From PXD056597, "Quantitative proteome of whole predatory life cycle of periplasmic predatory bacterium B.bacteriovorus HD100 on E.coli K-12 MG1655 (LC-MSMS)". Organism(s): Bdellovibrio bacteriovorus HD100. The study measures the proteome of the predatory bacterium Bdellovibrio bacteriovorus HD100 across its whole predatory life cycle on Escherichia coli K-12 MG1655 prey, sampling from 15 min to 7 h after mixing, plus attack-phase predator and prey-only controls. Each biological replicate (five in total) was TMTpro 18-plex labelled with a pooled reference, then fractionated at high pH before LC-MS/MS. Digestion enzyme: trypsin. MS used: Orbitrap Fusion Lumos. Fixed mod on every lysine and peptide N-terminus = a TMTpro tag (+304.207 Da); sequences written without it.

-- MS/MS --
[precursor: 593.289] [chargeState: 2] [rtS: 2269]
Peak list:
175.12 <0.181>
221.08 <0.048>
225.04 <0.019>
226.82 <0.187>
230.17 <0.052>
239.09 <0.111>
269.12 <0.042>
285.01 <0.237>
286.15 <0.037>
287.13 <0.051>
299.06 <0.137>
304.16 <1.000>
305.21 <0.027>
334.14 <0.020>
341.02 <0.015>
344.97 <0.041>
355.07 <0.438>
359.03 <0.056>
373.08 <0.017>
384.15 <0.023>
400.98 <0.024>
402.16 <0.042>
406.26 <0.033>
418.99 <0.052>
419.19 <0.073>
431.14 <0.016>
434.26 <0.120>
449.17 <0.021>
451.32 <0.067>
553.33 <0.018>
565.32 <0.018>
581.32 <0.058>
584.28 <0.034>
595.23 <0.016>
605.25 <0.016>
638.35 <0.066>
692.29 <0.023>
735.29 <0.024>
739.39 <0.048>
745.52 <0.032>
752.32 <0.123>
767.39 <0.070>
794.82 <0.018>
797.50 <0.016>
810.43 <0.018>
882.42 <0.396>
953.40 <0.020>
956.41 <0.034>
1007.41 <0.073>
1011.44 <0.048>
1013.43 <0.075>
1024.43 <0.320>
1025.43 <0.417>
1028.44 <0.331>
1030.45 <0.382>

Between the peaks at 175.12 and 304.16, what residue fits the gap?
A gap of 129.04 fits glutamate (E), residue mass 129.04.

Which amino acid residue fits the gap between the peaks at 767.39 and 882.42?
The spacing of 115.03 matches aspartate (D), whose residue mass is 115.03.

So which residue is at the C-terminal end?
Arginine, R.

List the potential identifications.
EFGEDER
Confidence: near certain, 99%

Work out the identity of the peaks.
{"y1": 175.12, "y2-H2O": 286.15, "y2-NH3": 287.13, "y2": 304.16, "cleaved tag": 305.21, "internal-FGE": 334.14, "y3-NH3": 402.16, "a1": 406.26, "y3": 419.19, "internal-GEDE": 431.14, "b1": 434.26, "internal-FGED": 449.17, "a2": 553.33, "b2": 581.32, "parent-H2O++": 584.28, "y5": 605.25, "b3": 638.35, "y6-NH3": 735.29, "a4": 739.39, "y6": 752.32, "b4": 767.39, "b5": 882.42}

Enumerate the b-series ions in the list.
b1, b2, b3, b4 and b5.

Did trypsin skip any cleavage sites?
None were missed.

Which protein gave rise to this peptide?
Stress response protein (yhbH, Q6MR69), residues 335 to 341.